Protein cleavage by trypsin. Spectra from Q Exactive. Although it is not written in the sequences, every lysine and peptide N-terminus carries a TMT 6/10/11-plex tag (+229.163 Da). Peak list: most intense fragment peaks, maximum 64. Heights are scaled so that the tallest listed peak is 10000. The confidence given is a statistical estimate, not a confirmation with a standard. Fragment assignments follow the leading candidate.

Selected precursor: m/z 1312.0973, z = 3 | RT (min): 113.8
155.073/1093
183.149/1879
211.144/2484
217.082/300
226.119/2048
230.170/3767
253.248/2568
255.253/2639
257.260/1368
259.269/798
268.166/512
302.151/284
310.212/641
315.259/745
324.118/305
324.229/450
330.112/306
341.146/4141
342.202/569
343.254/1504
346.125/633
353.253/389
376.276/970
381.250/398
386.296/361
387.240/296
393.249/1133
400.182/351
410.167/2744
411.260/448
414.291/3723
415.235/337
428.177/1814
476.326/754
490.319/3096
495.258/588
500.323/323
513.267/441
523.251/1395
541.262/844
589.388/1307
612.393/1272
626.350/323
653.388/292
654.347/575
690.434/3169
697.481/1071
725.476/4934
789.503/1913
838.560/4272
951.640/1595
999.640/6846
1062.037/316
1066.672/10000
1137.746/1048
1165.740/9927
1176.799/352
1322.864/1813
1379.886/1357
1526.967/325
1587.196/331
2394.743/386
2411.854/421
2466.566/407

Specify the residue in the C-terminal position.
The residue is lysine (K).

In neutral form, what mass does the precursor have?
The calculation (m/z − 1.00728) × 3 returns 3933.270 Da.

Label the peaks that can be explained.
376.276 [y1 +K], 490.319 [y2 +N], 589.388 [y3 +V], 690.434 [y4 +T], 789.503 [y5 +V], 999.640 [y7 +PI], 500.323 [y7²⁺], 1322.864 [y10 +PLL], 1379.886 [y11 +G], 343.254 [b1 +I], 414.291 [b2 +A], 612.393 [b4 +PT], 725.476 [b5 +I], 838.560 [b6 +L], 951.640 [b7 +L], 1066.672 [b8 +D], 1165.740 [b9 +V], 315.259 [a1], 386.296 [a2], 697.481 [a5], 1137.746 [a9], 183.149 [int(PL-CO)], 211.144 [int(PL)], 217.082 [int(SE)], 226.119 [int(PQ)], 268.166 [int(GPL)], 302.151 [int(FGP)], 310.212 [int(PIV)], 324.229 [int(PLL)], 341.146 [int(PQD)], 342.202 [int(LLD)], 346.125 [int(SEE)], 381.250 [int(GPLL)], 411.260 [int(PIVT)], 415.235 [int(IFGP)], 428.177 [int(PQDS)], 541.262 [int(PQDSL)], 653.388 [int(PTILLD)], 654.347 [int(PQDSLI)], 230.170 [intact tag]

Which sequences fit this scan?
IAPTILLDVPQDSLIMSEEIFGPLLPIVTVNK (prob. 99%)

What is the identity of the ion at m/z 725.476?
That peak, m/z 725.476, is b5: the first 5 residues (IAPTI), charge 1+.